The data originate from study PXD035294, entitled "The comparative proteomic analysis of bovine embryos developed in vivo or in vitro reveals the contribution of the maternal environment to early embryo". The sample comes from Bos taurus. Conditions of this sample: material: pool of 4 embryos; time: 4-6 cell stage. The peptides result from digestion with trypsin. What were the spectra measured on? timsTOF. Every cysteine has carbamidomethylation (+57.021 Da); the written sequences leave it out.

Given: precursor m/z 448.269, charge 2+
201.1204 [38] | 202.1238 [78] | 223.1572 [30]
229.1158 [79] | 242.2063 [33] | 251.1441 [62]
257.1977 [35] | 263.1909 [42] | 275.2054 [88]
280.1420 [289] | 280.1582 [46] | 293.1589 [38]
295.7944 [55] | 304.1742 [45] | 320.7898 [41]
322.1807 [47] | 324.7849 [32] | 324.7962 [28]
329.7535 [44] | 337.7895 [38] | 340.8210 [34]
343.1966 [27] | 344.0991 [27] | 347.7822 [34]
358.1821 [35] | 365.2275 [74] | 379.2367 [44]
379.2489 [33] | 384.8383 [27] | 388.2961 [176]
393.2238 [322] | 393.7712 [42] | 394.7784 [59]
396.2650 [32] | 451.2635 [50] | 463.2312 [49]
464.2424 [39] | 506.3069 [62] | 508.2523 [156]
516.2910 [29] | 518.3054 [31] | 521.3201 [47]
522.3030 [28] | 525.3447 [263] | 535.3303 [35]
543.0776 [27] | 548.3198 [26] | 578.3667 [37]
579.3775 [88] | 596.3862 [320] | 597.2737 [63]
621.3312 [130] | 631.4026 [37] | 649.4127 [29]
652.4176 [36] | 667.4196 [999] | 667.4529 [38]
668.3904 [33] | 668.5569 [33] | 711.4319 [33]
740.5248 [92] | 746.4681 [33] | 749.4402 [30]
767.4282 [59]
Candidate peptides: {"DIAAHIKK": 0.99}
Modified residues: none; Chemical formula: C40H70N12O11; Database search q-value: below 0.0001; Precursor neutral mass: 894.523 Da; Residues whose order the peaks leave open: D1-I2
Peak assignments:
* 201.1204 = a2
* 229.1158 = b2
* 257.1977 = y2-H2O
* 275.2054 = y2
* 388.2961 = y3
* 393.2238 = int. IAAH
* 508.2523 = b5
* 525.3447 = y4
* 596.3862 = y5
* 621.3312 = b6
* 667.4196 = y6
* 749.4402 = b7